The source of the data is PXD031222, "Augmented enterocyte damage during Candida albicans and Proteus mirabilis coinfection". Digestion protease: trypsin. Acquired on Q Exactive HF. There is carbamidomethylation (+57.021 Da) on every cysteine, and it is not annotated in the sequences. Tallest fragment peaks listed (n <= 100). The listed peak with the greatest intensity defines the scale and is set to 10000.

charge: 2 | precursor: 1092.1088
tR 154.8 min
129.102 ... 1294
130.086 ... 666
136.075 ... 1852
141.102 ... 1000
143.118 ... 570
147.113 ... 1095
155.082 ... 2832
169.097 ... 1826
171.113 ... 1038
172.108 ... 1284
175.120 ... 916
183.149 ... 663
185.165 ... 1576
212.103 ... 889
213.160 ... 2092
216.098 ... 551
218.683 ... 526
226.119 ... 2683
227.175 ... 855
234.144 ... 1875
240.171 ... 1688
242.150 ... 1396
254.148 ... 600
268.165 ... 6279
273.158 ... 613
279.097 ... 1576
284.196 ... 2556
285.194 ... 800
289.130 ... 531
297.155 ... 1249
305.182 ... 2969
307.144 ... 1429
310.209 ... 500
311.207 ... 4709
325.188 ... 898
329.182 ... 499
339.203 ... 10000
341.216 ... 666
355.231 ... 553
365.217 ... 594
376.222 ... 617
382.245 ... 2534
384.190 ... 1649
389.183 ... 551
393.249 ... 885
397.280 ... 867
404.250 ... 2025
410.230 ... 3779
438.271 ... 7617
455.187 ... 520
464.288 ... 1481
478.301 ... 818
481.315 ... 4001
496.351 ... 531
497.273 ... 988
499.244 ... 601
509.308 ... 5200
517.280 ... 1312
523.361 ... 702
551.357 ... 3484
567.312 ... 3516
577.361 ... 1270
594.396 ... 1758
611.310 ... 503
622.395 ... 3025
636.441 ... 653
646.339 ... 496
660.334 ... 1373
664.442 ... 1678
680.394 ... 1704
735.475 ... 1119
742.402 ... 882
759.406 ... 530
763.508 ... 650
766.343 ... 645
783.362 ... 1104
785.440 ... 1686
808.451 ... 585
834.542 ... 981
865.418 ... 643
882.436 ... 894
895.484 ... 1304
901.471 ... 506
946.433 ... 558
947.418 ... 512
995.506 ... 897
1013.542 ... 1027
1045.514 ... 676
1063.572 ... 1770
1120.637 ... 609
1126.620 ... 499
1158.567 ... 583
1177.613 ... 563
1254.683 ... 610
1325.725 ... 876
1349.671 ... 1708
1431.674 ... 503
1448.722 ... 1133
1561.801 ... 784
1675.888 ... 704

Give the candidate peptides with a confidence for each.
- APGLAVILVGDNPASQIYVASK | very likely

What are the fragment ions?
y1-18 (129.102); y1-17 (130.086); Y immonium (136.075); a2 (141.102); y1 (147.113); b2 (169.097); b3 (226.119); y2 (234.144); internal-GLA (242.150); internal-PGL (268.165); internal-LAV (284.196); y3 (305.182); a4 (311.207); internal-SQI (329.182); b4 (339.203); internal-GLAV (341.216); internal-IYV (376.222); internal-PASQ (384.190); internal-LAVI (397.280); y4 (404.250); internal-PGLAV (438.271); a6 (481.315); internal-PASQI (497.273); b6 (509.308); internal-PGLAVI (551.357); y5 (567.312); a7 (594.396); b7 (622.395); internal-PASQIY (660.334); y6 (680.394); b8 (735.475); y7 (808.451); b9 (834.542); y8 (895.484); y10 (1063.572); b12 (1120.637); y11 (1177.613); y13 (1349.671); y14 (1448.722); y15 (1561.801)

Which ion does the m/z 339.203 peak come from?
The peak at m/z 339.203 belongs to b4, i.e. the first 4 residues (APGL), charge 1+.

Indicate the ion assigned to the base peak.
m/z: 339.203 | Ion: b4 | Description: the first 4 residues (APGL), charge 1+